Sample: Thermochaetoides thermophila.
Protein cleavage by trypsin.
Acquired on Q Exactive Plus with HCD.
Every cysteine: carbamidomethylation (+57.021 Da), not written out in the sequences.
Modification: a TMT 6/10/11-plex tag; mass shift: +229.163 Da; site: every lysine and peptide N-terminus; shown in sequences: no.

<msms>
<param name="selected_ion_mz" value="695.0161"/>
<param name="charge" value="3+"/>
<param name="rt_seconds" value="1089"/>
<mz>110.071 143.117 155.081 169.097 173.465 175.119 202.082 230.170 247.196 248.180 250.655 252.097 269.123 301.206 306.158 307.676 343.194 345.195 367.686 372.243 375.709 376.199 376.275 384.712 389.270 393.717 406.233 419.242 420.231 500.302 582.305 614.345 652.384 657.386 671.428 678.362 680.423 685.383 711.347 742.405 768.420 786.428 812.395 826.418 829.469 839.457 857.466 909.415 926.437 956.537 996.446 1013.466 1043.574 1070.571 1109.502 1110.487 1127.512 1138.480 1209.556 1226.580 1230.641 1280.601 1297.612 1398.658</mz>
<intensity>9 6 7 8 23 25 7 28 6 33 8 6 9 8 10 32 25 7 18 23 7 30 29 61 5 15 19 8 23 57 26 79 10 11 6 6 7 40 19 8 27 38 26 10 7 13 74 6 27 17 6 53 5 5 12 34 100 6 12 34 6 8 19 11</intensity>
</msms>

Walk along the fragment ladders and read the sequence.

In neutral form, the 3+ precursor at m/z 695.0161 has a mass of 2082.026 Da.

y ladder, starting at 19.018 for water plus a proton, read from the C-terminus:
y1 175.119: +156.101 = R
y2 306.158: +131.039 = M
y3 419.242: +113.084 = L/I
y4 582.305: +163.063 = Y
y5 711.347: +129.042 = E
y6 812.395: +101.048 = T
y7 926.437: +114.042 = N
y8 1013.466: +87.029 = S
y9 1127.512: +114.046 = N
y10 1226.580: +99.068 = V
y11 1297.612: +71.032 = A
y12 1398.658: +101.046 = T
Last y ion to MH+: 684.38 = unidentified residues

Reading the b ions from the N-terminus, with a proton (1.007) as the start:
b1 301.206: +300.199 = A with the terminal +229.16
b2 372.243: +71.037 = A
b3 500.302: +128.059 = Q
b4 614.345: +114.043 = N
b5 685.383: +71.038 = A
b6 786.428: +101.045 = T
b7 857.466: +71.038 = A
b8 956.537: +99.071 = V
b9 1070.571: +114.034 = N

It matches AAQNATAVNSNTEYLMR, which is 2082.037 Da by calculation. These steps cannot tell L from I.

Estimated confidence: 0.99
Explained peaks: {"y1": 175.119, "y2": 306.158, "y3": 419.242, "y4": 582.305, "y5": 711.347, "y6": 812.395, "y7": 926.437, "y8": 1013.466, "y9": 1127.512, "y10": 1226.580, "y11": 1297.612, "y12": 1398.658, "b1": 301.206, "b2": 372.243, "b3": 500.302, "b4": 614.345, "b5": 685.383, "b6": 786.428, "b7": 857.466, "b8": 956.537, "b9": 1070.571, "y7-17": 909.415, "y8-17": 996.446, "y9-18": 1109.502, "y9-17": 1110.487, "y10-17": 1209.556, "y11-17": 1280.601, "b6-18": 768.420, "b7-18": 839.457, "a5": 657.386, "a7": 829.469, "internal-NS": 202.082, "internal-ATAV": 343.194, "cleaved tag": 230.170}